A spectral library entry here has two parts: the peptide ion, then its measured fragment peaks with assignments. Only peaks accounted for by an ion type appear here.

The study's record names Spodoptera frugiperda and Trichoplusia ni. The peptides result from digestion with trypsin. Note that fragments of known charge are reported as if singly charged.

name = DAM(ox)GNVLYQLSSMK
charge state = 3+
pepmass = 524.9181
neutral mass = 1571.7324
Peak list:
[136.076] 659 <imm Y>
[147.113] 82 <y1>
[159.077] 61 <a2>
[278.153] 101 <y2>
[292.130] 139 <int YQ>
[327.205] 109 <int NVL>
[338.178] 80 <y6-H2O 2+>
[365.186] 108 <y3>
[452.218] 321 <y4>
[505.175] 277 <b5>
[565.308] 282 <y5>
[587.217] 125 <b6-NH3>
[604.240] 646 <b6>
[676.339] 229 <y6-NH3>
[693.361] 244 <y6>
[717.313] 84 <b7>
[856.422] 999 <y7>
Estimated confidence: 99%

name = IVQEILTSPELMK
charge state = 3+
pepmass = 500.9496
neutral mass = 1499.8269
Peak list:
[129.102] 28 <y1-H2O>
[147.113] 73 <y1>
[161.092] 30 <int TS-CO>
[185.165] 256 <a2>
[189.087] 47 <int TS>
[213.160] 119 <b2>
[227.103] 116 <int PE>
[228.134] 78 <int VQ>
[230.114] 48 <int QE-CO>
[258.109] 259 <int QE>
[278.153] 76 <y2>
[314.135] 48 <int SPE>
[340.187] 199 <int PEL>
[341.221] 165 <b3>
[352.687] 28 <y6 2+>
[353.185] 53 <int QEI-H2O>
[357.178] 123 <int VQE>
[371.194] 163 <int QEI>
[391.237] 137 <y3>
[427.219] 59 <int SPEL>
[442.268] 70 <a4>
[470.263] 581 <b4>
[484.278] 64 <int QEIL>
[520.278] 61 <y4>
[555.350] 72 <a5>
[583.346] 205 <b5>
[617.333] 999 <y5>
[704.366] 420 <y6>
[805.413] 749 <y7>
[900.491] 71 <y8-H2O>
[918.501] 142 <y8>
Estimated confidence: 99%